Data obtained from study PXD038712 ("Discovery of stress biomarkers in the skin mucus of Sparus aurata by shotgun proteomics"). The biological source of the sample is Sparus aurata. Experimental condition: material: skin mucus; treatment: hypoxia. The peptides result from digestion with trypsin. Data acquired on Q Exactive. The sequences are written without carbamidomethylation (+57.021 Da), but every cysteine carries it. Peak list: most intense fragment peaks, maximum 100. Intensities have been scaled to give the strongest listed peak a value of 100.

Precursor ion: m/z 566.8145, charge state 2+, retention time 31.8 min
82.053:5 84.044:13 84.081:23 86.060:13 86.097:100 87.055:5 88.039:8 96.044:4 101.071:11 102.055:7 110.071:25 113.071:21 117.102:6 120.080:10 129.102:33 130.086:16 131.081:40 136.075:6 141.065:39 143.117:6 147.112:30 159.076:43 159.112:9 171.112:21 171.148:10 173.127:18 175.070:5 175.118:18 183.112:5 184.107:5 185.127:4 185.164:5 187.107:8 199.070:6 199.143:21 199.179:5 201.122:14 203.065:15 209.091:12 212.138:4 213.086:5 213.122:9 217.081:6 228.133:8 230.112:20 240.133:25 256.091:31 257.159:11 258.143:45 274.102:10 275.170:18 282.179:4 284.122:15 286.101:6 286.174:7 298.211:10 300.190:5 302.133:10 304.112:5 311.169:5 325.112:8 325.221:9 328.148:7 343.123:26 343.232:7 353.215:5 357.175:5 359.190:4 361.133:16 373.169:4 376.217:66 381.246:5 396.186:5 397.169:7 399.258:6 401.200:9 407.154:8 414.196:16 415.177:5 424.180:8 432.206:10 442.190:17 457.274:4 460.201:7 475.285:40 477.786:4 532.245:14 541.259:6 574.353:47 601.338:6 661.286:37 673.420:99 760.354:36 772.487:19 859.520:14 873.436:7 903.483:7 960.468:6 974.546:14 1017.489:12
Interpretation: GTDSVVVVTQK (firm, 99%)
Mods: none | Elemental formula: C48H85N13O18 | Precursor mass error: +0.8 ppm | Share of listed intensity explained: 63% | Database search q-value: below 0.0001 | Neutral mass: 1131.614 Da | Residues whose order the peaks leave open: G1-T2
Fragment ions: 84.044 [Imm-Q-NH3], 84.081 [Imm-K-NH3], 88.039 [Imm-D], 101.071 [Imm-Q], 129.102 [y1-H2O+], 130.086 [y1-NH3+], 131.081 [a2+], 141.065 [b2-H2O+], 147.112 [y1+], 159.076 [b2+], 159.112 [int SV-CO], 171.148 [int VV-CO], 173.127 [int VT-CO], 175.070 [int DS-CO], 183.112 [int VT-H2O], 187.107 [int SV], 199.070 [int TD-H2O], 199.143 [int VV], 201.122 [int VT], 203.065 [int DS], 217.081 [int TD], 230.112 [int TQ], 256.091 [b3-H2O+], 257.159 [y2-H2O+], 258.143 [y2-NH3+], 274.102 [b3+], 275.170 [y2+], 282.179 [int VVT-H2O], 284.122 [int DSV-H2O], 286.101 [int TDS-H2O], 286.174 [int SVV], 298.211 [int VVV], 300.190 [int VVT], 302.133 [int DSV], 304.112 [int TDS], 343.123 [b4-H2O+], 359.190 [y3-NH3+], 361.133 [b4+], 376.217 [y3+], 399.258 [int VVVT], 401.200 [int DSVV], 432.206 [a5+], 442.190 [b5-H2O+], 457.274 [y4-H2O+], 460.201 [b5+], 475.285 [y4+], 541.259 [b6-H2O+], 574.353 [y5+], 673.420 [y6+], 772.487 [y7+], 859.520 [y8+], 974.546 [y9+]
Looks chimeric with: LGSLVENNER [z=2] - 171.112 [b2+], 175.118 [y1+], 532.245 [y4+], 661.286 [y5+], 760.354 [y6+], 873.436 [y7+], 960.468 [y8+], 1017.489 [y9+]